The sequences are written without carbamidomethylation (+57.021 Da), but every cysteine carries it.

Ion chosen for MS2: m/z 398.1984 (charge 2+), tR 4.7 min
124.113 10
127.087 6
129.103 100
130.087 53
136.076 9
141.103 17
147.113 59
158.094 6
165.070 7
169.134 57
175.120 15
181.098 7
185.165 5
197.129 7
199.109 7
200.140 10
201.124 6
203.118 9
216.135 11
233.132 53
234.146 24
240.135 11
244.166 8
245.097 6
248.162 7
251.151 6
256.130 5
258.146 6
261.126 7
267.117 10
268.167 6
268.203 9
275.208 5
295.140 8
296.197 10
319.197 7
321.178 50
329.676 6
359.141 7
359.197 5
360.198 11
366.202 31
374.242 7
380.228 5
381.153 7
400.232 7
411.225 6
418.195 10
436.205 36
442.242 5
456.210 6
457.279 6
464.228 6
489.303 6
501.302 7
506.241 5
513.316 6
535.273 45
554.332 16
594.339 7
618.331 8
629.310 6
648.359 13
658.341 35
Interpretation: M(+15.99)LVDSSK
Certainty: 99%
Mods: oxidation on M1
Theoretical neutral mass: 794.3844 Da
Bond coverage: 6 of 6
Residues the ladder does not order: none
Annotated peaks: 129.103 [y1-H2O], 130.087 [y1-NH3], 147.113 [y1], 197.129 [b2-CH4SO], 216.135 [y2-H2O], 233.132 [a2], 234.146 [y2], 261.126 [b2], 296.197 [b3-CH4SO], 321.178 [y3], 360.198 [b3], 366.202 [precursor-CH4SO 2+], 411.225 [b4-CH4SO], 418.195 [y4-H2O], 436.205 [y4], 535.273 [y5], 648.359 [y6]

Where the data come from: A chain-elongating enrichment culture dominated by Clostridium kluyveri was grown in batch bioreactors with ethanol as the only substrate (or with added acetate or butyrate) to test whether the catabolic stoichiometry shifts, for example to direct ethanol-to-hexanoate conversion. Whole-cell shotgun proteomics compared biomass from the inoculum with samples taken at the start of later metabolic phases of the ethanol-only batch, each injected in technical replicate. Sample conditions: organism: Clostridium kluyveri-dominated enrichment culture; material: cell pellet; medium: mineral medium. The proteins underwent trypsin digestion. Acquisition: HCD on Q Exactive.